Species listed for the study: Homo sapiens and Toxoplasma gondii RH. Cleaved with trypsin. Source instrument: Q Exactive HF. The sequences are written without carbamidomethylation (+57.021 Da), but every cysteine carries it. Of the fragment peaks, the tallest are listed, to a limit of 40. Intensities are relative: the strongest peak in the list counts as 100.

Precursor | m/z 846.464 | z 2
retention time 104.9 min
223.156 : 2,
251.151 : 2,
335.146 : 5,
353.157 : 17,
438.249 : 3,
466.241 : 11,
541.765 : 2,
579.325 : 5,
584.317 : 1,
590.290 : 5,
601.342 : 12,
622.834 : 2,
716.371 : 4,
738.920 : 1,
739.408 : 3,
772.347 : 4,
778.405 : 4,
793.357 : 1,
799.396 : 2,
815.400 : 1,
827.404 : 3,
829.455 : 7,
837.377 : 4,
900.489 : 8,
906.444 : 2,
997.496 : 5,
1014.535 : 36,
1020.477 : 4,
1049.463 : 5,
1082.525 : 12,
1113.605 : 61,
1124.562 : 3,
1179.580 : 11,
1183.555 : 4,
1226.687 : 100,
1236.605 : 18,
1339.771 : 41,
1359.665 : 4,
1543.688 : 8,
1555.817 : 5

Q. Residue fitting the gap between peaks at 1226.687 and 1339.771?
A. Subtraction gives 113.084, which matches the residue mass of leucine or isoleucine (L/I) (113.084).

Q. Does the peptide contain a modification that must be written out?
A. Modifications to report: none.

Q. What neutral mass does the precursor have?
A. 1690.913 Da; that is (m/z − 1.00728) times 2.

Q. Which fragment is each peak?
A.
- 601.34: y5
- 716.37: y6 +D
- 829.46: y7 +L
- 900.49: y8 +A
- 1014.54: y9 +N
- 1113.61: y10 +V
- 1226.69: y11 +I
- 1339.77: y12 +I
- 738.92: y13²⁺ +H
- 353.16: b3 +SQH
- 466.24: b4 +I
- 579.33: b5 +I
- 584.32: y5-NH3
- 335.15: b3-H2O
- 438.25: a4
- 223.16: internal HI-CO
- 251.15: internal HI

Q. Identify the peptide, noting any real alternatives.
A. SQHIIVNALDNIQAR
Posterior probability: 99%

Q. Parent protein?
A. E1 ubiquitin-activating enzyme (TGVEG_290290, V4ZP46, Toxoplasma gondii), residues 569 to 583; the same sequence is also encoded elsewhere (other genes: 1).

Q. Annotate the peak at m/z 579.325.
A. m/z 579.325, ion b5, the first 5 residues (SQHII), charge 1+.